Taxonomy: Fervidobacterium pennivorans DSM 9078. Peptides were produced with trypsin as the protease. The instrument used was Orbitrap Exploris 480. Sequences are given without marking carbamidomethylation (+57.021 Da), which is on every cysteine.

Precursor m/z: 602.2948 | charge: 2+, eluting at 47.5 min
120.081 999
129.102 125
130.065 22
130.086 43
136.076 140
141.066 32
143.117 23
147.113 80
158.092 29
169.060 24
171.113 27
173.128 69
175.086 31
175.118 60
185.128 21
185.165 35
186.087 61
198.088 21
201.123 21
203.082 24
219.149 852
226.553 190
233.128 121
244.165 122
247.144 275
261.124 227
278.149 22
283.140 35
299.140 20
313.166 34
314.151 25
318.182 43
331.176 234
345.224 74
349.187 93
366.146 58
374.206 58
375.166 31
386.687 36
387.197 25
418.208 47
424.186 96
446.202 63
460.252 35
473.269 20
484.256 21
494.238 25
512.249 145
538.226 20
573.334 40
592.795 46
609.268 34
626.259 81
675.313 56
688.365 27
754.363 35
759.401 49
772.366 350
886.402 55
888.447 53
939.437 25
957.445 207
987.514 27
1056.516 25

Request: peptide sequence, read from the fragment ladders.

Precursor m/z 602.2948, charge 2+, neutral mass 1202.575 Da.

Here is the y series, read from the C-terminus and starting from water plus a proton (19.018):
y1 147.113: +128.095 = K
y? 349.187: +202.074 = perhaps A + M, or D + S (order unknown)
y? 512.249: +163.062 = Y
y? 675.313: +163.064 = Y
y? 772.366: +97.053 = P
y? 886.402: +114.036 = N
y? 957.445: +71.043 = A
y? 1056.516: +99.071 = V
Spacing between the final y ion and MH+: 147.07 = F

b ladder as read from the N-terminus, with a proton (1.007) as the base:
b2 247.144: +246.137 = perhaps F + V (order unknown)
b3 318.182: +71.038 = A

That gives FVANPYY[202.074]K; these steps do not settle the rest.

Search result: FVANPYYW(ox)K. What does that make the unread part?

202.074: W(ox), 202.074 by calculation
The peptide's calculated mass is 1202.576 Da.

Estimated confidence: 0.90
Explained peaks: 147.113 is y1, 349.187 is y2, 512.249 is y3, 675.313 is y4, 772.366 is y5, 386.687 is y5++, 886.402 is y6, 957.445 is y7, 1056.516 is y8, 247.144 is b2, 318.182 is b3, 129.102 is y1-H2O, 130.086 is y1-NH3, 331.176 is y2-H2O, 494.238 is y3-H2O, 219.149 is a2, 143.117 is internal-VA-CO, 158.092 is internal-AN-CO, 171.113 is internal-VA, 186.087 is internal-AN, 233.128 is internal-PY-CO, 261.124 is internal-PY, 283.140 is internal-ANP, 366.146 is internal-YW(ox), 375.166 is internal-NPY, 424.186 is internal-PYY, 446.202 is internal-ANPY, 538.226 is internal-NPYY, 626.259 is internal-PYYW(ox), 120.081 is Imm-F, 136.076 is Imm-Y